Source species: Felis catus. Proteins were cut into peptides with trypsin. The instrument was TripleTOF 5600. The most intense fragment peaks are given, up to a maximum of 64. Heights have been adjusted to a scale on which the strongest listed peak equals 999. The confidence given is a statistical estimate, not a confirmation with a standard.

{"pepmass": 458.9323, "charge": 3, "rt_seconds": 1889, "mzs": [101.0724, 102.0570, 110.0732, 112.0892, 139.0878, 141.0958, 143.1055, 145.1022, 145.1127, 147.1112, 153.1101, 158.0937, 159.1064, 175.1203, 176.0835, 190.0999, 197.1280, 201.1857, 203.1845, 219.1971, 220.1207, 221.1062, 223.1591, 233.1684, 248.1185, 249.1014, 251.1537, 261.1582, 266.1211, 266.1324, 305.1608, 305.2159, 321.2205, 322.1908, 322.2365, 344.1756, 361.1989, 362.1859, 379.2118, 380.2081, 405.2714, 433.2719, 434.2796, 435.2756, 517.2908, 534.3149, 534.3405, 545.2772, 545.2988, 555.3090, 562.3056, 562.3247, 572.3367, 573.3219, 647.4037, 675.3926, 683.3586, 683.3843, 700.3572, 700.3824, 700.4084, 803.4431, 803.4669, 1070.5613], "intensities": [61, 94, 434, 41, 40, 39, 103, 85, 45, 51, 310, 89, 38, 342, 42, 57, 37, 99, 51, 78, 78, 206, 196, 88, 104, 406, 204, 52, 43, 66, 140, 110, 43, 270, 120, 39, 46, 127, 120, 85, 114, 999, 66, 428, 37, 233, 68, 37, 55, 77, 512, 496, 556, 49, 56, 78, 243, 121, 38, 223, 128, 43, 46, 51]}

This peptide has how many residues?
It has 8 residues.

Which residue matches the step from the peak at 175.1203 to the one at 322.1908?
Spacing 147.0705 -> phenylalanine (F), residue mass 147.0684.

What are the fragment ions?
y1+: 175.1203
y2+: 322.1908
y3+: 435.2756
y4+: 572.3367
y5+: 700.3824
b1+: 433.2719
b2+: 562.3056
b3+: 675.3926
b4+: 803.4669
y1-NH3+: 158.0937
y2-NH3+: 305.1608
y4-NH3+: 555.3090
y5-NH3+: 683.3586
b2-NH3+: 545.2772
a1+: 405.2714
a2+: 534.3149
a3+: 647.4037
int. HL-CO: 223.1591
int. HL: 251.1537
int. IQH: 379.2118
Q immonium: 101.0724
E immonium: 102.0570
H immonium: 110.0732
R-NH3 immonium: 112.0892
cleaved tag: 305.2159
b1+ 13C: 434.2796

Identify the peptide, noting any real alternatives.
1. [iTRAQ8plex]-QEIQHLFR (0.99)

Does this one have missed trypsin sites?
Zero missed sites.

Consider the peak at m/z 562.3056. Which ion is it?
The annotation at m/z 562.3056 is b2+, which stands for the first 2 residues (QE), charge 1+.

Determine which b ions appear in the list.
b1, b2, b3 and b4.

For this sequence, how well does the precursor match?
Against the calculated m/z of 458.9314, the error is +2.1 ppm.